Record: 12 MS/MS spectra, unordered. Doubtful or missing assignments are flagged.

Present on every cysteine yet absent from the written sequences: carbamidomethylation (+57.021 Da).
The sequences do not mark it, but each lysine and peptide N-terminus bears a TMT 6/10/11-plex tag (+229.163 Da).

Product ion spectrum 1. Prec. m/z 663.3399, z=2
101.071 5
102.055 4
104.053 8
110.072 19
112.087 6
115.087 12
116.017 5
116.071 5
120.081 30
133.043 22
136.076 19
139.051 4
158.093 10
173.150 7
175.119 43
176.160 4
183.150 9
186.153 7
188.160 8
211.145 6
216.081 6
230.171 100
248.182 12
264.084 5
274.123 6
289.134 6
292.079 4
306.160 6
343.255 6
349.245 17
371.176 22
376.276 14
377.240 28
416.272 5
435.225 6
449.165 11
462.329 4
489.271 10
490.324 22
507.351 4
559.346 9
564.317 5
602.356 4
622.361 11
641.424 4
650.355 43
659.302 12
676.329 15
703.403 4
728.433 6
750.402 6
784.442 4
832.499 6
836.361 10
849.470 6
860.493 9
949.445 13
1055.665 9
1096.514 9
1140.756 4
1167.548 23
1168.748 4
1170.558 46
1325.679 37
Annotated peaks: {"y1": 175.12, "y2": 306.16, "y5": 676.33, "y6": 836.36, "y7": 949.45, "b1": 377.24, "b2": 490.32, "b3": 650.36, "b5": 860.49, "y1-NH3": 158.09, "y2-NH3": 289.13, "y3-NH3": 449.17, "y5-NH3": 659.30, "a1": 349.25, "a2": 462.33, "a3": 622.36, "a5": 832.50, "p": 1325.68, "int(LCP)": 371.18, "Imm-M": 104.05, "Imm-R-NH3": 112.09, "Imm-F": 120.08, "Imm-C(cam)": 133.04, "tag ion": 230.17}
Peptide: FLCPLCMR, confident
Modifications: only the fixed ones | Explained intensity: 60% | Cleavages seen: 6 of 7 | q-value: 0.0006 | Neutral mass: 1324.665 Da

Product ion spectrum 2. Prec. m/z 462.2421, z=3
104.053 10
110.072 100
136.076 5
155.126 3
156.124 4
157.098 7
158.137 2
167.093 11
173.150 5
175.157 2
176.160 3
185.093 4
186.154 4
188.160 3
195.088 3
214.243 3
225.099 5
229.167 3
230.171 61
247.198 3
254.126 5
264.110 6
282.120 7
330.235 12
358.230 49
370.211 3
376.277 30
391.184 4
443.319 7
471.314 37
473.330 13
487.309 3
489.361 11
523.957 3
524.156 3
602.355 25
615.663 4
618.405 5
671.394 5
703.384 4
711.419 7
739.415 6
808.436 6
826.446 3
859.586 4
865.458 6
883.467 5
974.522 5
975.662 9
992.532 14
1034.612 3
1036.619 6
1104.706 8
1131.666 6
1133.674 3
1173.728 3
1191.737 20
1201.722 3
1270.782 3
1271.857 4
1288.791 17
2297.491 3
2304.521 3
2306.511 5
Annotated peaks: {"y1": 376.28, "y2": 473.33, "Imm-Y": 136.08, "tag ion": 230.17}
Peptide: CCAQYPK, fairly confident
Modifications: only the fixed ones | Explained intensity: 17% | Cleavages seen: 2 of 6 | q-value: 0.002 | Neutral mass: 1383.704 Da

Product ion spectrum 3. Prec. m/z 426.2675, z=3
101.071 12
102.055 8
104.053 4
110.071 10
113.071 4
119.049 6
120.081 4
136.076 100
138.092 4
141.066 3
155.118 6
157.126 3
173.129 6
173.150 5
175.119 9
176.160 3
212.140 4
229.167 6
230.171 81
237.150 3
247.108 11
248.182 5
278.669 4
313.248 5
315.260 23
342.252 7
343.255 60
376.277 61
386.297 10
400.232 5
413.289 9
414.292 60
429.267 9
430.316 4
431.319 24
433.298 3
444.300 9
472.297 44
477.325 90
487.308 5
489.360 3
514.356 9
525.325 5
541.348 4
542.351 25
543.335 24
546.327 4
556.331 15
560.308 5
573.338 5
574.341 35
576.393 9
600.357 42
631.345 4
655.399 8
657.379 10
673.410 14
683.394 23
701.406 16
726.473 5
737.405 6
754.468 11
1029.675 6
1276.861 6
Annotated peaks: {"y1": 376.28, "y2": 477.33, "y3": 576.39, "b1": 343.26, "b2": 472.30, "b3": 543.34, "b4": 600.36, "b5": 701.41, "b3-H2O": 525.33, "b5-H2O": 683.39, "a1": 315.26, "a2": 444.30, "a5": 673.41, "Imm-E": 102.06, "tag ion": 230.17}
Peptide: LEAGTVTK, confident
Modifications: only the fixed ones | Explained intensity: 50% | Cleavages seen: 7 of 7 | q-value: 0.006 | Neutral mass: 1275.781 Da

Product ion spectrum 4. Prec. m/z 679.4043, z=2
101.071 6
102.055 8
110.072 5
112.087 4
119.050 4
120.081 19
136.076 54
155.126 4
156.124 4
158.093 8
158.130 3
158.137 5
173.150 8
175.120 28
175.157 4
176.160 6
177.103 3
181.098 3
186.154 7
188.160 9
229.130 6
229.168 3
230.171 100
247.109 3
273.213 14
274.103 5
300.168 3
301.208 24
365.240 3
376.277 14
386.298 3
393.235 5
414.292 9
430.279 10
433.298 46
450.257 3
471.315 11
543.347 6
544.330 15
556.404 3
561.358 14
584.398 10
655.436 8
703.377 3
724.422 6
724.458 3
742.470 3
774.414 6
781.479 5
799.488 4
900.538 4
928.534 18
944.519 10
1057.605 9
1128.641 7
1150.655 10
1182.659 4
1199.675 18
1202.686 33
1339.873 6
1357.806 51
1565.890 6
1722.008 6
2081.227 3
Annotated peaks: {"y1": 175.12, "y4": 430.28, "y7": 703.38, "y8": 774.41, "y10": 944.52, "y11": 1057.61, "b1": 301.21, "b2": 414.29, "b3": 471.32, "b4": 584.40, "b5": 655.44, "b6": 742.47, "b7": 799.49, "b8": 928.53, "y1-NH3": 158.09, "y2-NH3": 229.13, "y3-NH3": 300.17, "b6-H2O": 724.46, "b7-H2O": 781.48, "a1": 273.21, "a2": 386.30, "a4": 556.40, "a8": 900.54, "p": 1357.81, "int(SGE)": 274.10, "Imm-E": 102.06, "Imm-R-NH3": 112.09, "tag ion": 230.17}
Peptide: ALGLASGELAAR, confident
Modifications: only the fixed ones | Explained intensity: 51% | Cleavages seen: 9 of 11 | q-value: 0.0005 | Neutral mass: 1356.794 Da

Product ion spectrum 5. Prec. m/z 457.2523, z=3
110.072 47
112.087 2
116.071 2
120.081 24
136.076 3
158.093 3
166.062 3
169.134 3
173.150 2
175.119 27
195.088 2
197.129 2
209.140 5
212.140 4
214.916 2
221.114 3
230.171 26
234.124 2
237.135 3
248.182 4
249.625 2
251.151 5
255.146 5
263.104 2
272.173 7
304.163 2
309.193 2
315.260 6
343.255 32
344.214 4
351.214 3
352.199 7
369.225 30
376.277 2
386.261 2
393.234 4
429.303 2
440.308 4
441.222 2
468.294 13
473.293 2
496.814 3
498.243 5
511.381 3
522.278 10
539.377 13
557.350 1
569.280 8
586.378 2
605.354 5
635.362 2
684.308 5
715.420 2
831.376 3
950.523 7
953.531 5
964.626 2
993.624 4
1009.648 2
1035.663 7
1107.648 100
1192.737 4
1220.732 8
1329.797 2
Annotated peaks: {"y1": 175.12, "y2": 304.16, "y3": 441.22, "y3 2+": 221.11, "y4": 498.24, "y4 2+": 249.63, "y5": 569.28, "y6": 684.31, "y7": 831.38, "b1": 343.26, "b2": 440.31, "b3": 539.38, "y1-NH3": 158.09, "a1": 315.26, "a3": 511.38, "Imm-H": 110.07, "Imm-R-NH3": 112.09, "Imm-F": 120.08, "tag ion": 230.17}
Peptide: IPVFDAGHER, confident
Modifications: only the fixed ones | Explained intensity: 43% | Cleavages seen: 9 of 9 | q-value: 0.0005 | Neutral mass: 1368.735 Da

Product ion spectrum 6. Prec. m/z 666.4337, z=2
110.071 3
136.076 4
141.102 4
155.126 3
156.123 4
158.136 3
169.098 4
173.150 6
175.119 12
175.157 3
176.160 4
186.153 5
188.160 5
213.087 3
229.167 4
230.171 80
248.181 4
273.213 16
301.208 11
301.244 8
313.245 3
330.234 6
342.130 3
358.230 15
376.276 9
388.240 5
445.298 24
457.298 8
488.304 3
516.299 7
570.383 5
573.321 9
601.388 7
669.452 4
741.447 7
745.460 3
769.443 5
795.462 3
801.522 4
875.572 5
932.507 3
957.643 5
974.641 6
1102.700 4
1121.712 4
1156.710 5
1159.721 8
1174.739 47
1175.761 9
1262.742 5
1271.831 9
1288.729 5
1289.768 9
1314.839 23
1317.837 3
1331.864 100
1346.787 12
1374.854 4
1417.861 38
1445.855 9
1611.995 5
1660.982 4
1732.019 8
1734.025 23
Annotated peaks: {"y1": 175.12, "y5": 875.57, "y6": 974.64, "b1": 358.23, "b2": 457.30, "b3": 570.38, "b4": 669.45, "y4-NH3": 745.46, "a1": 330.23, "p": 1331.86, "tag ion": 230.17}
Peptide: QVIVMKR, fairly confident
Modifications: only the fixed ones | Explained intensity: 36% | Cleavages seen: 5 of 6 | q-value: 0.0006 | Neutral mass: 1330.853 Da

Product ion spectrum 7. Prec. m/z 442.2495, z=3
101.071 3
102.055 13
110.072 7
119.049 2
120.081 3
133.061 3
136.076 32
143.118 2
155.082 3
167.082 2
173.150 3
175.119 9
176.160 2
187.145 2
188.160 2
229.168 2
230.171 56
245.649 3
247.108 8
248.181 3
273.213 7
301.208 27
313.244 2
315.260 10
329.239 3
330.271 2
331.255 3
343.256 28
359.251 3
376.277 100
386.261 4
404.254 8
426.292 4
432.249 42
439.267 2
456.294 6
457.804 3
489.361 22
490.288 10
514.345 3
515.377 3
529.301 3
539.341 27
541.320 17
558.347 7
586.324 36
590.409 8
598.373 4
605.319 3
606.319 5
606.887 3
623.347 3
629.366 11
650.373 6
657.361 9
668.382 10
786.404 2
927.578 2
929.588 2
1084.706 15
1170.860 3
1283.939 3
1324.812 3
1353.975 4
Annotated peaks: {"y1": 376.28, "y2": 539.34, "y3": 668.38, "b1": 301.21, "b2": 432.25, "b3": 529.30, "b4": 586.32, "b5": 657.36, "b6": 786.40, "y1-NH3": 359.25, "y3-H2O": 650.37, "a1": 273.21, "a2": 404.25, "a5": 629.37, "int(PG)": 155.08, "Imm-E": 102.06, "Imm-Y": 136.08, "tag ion": 230.17}
Peptide: AMPGAEYK, confident
Modifications: only the fixed ones | Explained intensity: 62% | Cleavages seen: 7 of 7 | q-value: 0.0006 | Neutral mass: 1323.727 Da

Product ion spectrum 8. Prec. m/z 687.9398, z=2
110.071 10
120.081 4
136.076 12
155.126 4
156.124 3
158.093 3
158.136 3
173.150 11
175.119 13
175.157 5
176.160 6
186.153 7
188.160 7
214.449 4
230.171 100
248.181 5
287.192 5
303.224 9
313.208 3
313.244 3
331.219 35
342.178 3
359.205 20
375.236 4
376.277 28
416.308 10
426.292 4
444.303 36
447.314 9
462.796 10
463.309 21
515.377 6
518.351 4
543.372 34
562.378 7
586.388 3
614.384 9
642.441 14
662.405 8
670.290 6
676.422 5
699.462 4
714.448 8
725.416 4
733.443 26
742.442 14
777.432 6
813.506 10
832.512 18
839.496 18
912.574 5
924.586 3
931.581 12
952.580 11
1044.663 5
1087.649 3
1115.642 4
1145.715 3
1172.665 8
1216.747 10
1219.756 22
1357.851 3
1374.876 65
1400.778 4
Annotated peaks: {"y1": 376.28, "y2": 463.31, "y3": 562.38, "y4": 676.42, "y5": 733.44, "y6": 832.51, "y7": 931.58, "y8": 1044.66, "b1": 331.22, "b2": 444.30, "b3": 543.37, "b4": 642.44, "b5": 699.46, "b6": 813.51, "b7": 912.57, "b2-H2O": 426.29, "a1": 303.22, "a2": 416.31, "a3": 515.38, "p": 1374.88, "tag ion": 230.17}
Peptide: TIVVGNVSK, confident
Modifications: only the fixed ones | Explained intensity: 60% | Cleavages seen: 8 of 8 | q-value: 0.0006 | Neutral mass: 1373.865 Da

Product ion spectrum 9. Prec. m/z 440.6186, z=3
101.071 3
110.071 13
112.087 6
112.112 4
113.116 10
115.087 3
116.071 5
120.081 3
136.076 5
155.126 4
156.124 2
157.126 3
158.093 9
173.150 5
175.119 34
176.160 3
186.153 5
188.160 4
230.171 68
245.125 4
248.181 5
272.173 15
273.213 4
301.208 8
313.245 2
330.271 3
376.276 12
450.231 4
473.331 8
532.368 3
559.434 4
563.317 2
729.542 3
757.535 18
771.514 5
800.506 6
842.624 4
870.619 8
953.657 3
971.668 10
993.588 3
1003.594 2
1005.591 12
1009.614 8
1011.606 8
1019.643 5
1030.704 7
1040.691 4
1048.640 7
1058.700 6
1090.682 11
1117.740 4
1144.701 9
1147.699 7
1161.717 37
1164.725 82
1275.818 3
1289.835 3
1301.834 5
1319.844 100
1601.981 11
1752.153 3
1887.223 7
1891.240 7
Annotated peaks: {"y1": 175.12, "y4": 450.23, "y5": 563.32, "y7": 1019.64, "b1": 301.21, "b3": 757.54, "b4": 870.62, "b5": 971.67, "b6": 1058.70, "y1-NH3": 158.09, "y2-NH3": 245.13, "b5-H2O": 953.66, "b6-H2O": 1040.69, "a1": 273.21, "a3": 729.54, "a4": 842.62, "a6": 1030.70, "p": 1319.84, "Imm-R-NH3": 112.09, "tag ion": 230.17}
Peptide: AVKLTSSR, confident
Modifications: only the fixed ones | Explained intensity: 46% | Cleavages seen: 6 of 7 | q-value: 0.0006 | Neutral mass: 1318.834 Da

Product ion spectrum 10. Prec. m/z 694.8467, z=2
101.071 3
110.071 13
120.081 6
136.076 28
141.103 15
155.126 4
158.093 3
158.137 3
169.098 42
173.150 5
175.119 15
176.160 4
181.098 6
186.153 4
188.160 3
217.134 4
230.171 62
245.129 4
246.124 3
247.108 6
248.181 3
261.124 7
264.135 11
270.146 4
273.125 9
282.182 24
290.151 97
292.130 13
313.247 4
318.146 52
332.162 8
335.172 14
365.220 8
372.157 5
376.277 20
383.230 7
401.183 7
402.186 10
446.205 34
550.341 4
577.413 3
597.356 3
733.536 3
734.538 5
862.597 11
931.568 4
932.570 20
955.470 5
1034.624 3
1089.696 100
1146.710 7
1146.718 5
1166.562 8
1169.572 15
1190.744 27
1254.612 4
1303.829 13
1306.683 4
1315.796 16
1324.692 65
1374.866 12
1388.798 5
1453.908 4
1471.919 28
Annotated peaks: {"y1": 175.12, "y9": 955.47, "y1-NH3": 158.09, "b5-CH4SO": 597.36, "Imm-F": 120.08, "tag ion": 230.17}
Peptide: GM[Oxidation]GLGFTSSMR, tentative
Neutral mass: 1387.679 Da

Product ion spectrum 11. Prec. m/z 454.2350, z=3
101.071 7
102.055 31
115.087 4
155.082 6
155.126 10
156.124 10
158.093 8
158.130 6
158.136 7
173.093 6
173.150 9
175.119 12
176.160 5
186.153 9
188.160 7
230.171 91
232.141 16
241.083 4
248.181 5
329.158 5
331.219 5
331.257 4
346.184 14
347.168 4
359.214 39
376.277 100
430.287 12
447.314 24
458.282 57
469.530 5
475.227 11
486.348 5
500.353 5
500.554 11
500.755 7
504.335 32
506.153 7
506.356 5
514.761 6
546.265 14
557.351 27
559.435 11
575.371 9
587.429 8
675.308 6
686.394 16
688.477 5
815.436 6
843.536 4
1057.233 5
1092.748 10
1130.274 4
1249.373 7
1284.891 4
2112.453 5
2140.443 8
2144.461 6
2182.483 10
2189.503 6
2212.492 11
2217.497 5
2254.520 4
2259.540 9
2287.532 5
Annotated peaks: {"y1": 175.12, "y2": 232.14, "y3": 346.18, "y4": 475.23, "y5": 546.27, "y6": 675.31, "b1": 359.21, "b2": 458.28, "b3": 557.35, "b4": 686.39, "b5": 815.44, "y1-NH3": 158.09, "y3-NH3": 329.16, "a1": 331.22, "a2": 430.29, "Imm-E": 102.06, "tag ion": 230.17}
Peptide: EVVEEAENGR, confident
Modifications: only the fixed ones | Explained intensity: 45% | Cleavages seen: 9 of 9 | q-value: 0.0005 | Neutral mass: 1359.683 Da

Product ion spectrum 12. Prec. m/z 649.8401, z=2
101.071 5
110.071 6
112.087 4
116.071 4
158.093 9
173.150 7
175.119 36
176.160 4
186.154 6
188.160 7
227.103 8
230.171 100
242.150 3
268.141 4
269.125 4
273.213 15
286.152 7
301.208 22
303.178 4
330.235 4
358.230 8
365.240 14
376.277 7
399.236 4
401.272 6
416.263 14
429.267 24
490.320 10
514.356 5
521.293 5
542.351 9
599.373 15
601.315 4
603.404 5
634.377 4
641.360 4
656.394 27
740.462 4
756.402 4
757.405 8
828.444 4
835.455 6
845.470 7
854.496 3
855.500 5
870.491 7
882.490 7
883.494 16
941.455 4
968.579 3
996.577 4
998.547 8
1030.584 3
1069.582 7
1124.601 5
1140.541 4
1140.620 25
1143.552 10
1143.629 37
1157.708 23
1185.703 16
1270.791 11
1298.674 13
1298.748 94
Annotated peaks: {"y1": 175.12, "y8": 941.46, "b1": 358.23, "b2": 521.29, "b3": 634.38, "b5": 835.46, "y1-NH3": 158.09, "a1": 330.24, "p": 1298.67, "Imm-Q": 101.07, "Imm-R-NH3": 112.09, "tag ion": 230.17}
Peptide: QYLSNMGTR, fairly confident
Modifications: only the fixed ones | Explained intensity: 26% | Cleavages seen: 5 of 8 | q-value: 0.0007 | Neutral mass: 1297.666 Da

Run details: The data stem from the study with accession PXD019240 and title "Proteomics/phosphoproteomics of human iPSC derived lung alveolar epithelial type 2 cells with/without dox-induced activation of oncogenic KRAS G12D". Species sampled: Homo sapiens. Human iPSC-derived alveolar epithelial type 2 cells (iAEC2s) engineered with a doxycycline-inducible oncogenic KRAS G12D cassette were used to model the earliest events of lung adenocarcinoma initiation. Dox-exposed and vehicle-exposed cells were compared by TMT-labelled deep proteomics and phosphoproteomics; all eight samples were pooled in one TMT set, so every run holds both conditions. Digestion of the proteins employed trypsin. Recorded on Q Exactive HF-X. The software merged each recognised isotope cluster into one peak at charge 1.